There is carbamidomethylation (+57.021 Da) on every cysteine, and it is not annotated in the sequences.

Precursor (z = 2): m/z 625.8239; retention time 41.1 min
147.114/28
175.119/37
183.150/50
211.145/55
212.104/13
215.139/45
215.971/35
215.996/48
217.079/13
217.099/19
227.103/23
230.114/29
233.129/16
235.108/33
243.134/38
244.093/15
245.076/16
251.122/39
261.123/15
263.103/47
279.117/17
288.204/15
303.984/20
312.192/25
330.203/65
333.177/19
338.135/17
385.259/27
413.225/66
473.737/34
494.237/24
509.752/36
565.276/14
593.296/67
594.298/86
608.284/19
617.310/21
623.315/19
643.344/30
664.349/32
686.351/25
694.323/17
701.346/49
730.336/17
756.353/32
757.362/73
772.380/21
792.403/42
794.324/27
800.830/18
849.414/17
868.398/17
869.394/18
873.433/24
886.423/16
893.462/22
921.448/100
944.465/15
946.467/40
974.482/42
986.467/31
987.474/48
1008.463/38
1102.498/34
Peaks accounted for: 330.203 is y3 +PLT, 494.237 is b4, 664.349 is b6 +GL, 792.403 is b7 +Q, 921.448 is b8 +E, 509.752 is b9^2 +P, 215.139 is y2-18, 312.192 is y3-18, 617.310 is parent-17^2
Matches:
1. VQHEGLQEPLT, 0.99
Mods: none | Share of listed intensity explained: 19% | Bond coverage: 5 of 10 | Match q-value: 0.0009 | Observed mass: 1249.633 Da | Order not shown by the fragments: V1-E4, G5-L6, L10-T11

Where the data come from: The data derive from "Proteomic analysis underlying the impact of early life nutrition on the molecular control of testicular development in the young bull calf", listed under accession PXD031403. Sample organism: Bos taurus. Sample details: material: testes parenchyma. Digested with trypsin. The mass spectrometer used was Q Exactive, with HCD as the fragmentation method.